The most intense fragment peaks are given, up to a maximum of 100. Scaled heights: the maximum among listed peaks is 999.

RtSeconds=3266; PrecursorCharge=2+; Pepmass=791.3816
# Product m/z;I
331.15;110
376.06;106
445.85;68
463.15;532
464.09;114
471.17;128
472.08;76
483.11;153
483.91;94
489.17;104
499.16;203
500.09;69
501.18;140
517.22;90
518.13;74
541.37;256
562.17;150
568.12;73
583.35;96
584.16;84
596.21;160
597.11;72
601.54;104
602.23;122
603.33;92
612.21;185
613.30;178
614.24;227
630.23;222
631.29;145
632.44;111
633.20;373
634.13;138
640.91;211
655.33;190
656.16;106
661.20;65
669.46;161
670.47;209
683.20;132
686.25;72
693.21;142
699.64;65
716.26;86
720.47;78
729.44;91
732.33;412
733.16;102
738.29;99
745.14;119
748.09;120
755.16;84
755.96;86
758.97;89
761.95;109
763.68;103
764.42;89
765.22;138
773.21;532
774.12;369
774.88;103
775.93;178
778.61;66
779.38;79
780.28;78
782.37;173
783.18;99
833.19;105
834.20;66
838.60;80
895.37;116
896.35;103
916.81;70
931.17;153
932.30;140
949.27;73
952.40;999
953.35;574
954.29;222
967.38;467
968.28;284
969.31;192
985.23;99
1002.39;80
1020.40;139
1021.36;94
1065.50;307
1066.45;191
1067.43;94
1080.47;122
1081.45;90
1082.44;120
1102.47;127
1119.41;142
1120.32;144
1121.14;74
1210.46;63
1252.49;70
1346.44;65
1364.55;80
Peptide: ESNWIGYVAVSNDK
Match probability: 99%
Lower-ranked matches: -
Modified residues: none
Chemical formula: C70H104N18O24
Calculated monoisotopic mass: 1580.7471 Da
Precursor error: +1.0 ppm
Explained intensity: 39%
Bond coverage: 9 of 13
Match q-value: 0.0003
Precursor neutral mass: 1580.749 Da
Fragment assignments: 331.15 [b_3] | 376.06 [y_3] | 463.15 [y_4] | 464.09 [y_4 M+1] | 489.17 [a_4] | 499.16 [b_4-H2O] | 517.22 [b_4] | 562.17 [y_5] | 602.23 [a_5] | 612.21 [b_5-H2O] | 630.23 [b_5] | 633.20 [y_6] | 634.13 [y_6 M+1] | 732.33 [y_7] | 733.16 [y_7 M+1] | 782.37 [prec-H2O^2+] | 895.37 [y_8] | 949.27 [b_8] | 952.40 [y_9] | 953.35 [y_9 M+1] | 1002.39 [b_9-H2O] | 1020.40 [b_9] | 1021.36 [b_9 M+1] | 1065.50 [y_10] | 1066.45 [y_10 M+1] | 1102.47 [b_10-NH3] | 1119.41 [b_10]

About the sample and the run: For digestion, trypsin was used. Fragmentation mode: CID. Fragment masses are of low resolution, good to about 0.5 m/z.